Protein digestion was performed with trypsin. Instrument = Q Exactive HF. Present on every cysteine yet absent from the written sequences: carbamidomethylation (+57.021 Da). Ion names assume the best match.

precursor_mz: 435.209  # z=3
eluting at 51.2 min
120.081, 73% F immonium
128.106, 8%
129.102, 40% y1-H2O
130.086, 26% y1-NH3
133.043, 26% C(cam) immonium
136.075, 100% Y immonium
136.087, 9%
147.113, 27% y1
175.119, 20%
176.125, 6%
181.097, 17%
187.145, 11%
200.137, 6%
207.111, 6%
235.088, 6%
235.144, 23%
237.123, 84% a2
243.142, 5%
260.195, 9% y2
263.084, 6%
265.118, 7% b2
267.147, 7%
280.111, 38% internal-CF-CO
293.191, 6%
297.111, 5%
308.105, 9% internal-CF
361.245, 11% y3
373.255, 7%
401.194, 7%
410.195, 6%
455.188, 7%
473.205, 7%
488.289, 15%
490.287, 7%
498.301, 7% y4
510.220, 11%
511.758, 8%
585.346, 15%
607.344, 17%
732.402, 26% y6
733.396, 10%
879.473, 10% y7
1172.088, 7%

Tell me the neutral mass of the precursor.
1302.605 Da [(m/z − 1.00728) × 3].

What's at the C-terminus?
Lysine (K).

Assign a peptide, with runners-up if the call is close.
- TYCFFSHTIK (very strong)

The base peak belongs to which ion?
The m/z 136.075 peak is Y immonium, meaning the immonium ion of tyrosine.

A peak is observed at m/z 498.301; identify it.
Ion: y4. m/z: 498.301. Corresponds to the last 4 residues (HTIK), charge 1+.

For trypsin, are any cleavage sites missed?
It has none.